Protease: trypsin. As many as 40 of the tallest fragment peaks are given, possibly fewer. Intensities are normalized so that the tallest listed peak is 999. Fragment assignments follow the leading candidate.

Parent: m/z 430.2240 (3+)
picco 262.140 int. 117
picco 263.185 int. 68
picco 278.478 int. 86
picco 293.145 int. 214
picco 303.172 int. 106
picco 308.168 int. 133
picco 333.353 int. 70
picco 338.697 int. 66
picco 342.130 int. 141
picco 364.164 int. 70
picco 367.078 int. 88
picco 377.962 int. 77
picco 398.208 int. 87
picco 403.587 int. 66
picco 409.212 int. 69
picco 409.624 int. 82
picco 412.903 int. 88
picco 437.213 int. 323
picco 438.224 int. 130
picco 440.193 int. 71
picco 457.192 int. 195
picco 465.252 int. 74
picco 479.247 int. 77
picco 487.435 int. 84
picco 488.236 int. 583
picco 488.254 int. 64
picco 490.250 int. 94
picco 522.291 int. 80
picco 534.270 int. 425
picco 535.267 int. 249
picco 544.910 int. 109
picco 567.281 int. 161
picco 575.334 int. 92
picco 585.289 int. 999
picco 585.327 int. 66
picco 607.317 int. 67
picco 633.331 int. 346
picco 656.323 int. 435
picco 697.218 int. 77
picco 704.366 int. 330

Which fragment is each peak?
y2 = 262.140; y5(2+) = 293.145; b3 = 308.168; int PED = 342.130; b4 = 437.213; y4 = 488.236; b5 = 534.270; y5-H2O = 567.281; y5 = 585.289; b6 = 633.331; y6 = 656.323; b7 = 704.366

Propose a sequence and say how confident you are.
VAHEPVAPPEDK - secure, 99%

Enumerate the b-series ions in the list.
b3, b4, b5, b6 and b7.